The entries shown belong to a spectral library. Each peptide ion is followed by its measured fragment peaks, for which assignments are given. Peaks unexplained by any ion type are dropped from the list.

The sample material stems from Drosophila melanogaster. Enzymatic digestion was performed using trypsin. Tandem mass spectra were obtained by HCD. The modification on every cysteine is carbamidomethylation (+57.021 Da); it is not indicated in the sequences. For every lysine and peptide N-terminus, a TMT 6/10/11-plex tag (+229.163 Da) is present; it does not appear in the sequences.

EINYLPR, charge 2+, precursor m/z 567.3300
112.0870 10 imm. R-NH3
136.0759 60 imm. Y
158.0926 10 y1-NH3
175.1193 30 y1
228.1347 11 IN internal
230.1703 50 tag ion
255.1455 45 y2-NH3
272.1721 30 y2
331.2180 15 a1
359.2132 29 b1
385.2567 6 y3
391.1988 10 INY internal
472.2979 19 b2
548.3200 7 y4
558.3466 6 a3
586.3416 100 b3
662.3619 8 y5
721.4111 38 a4
749.4056 45 b4
775.4470 22 y6
834.4958 6 a5
862.4843 10 b5
Estimated confidence: 99%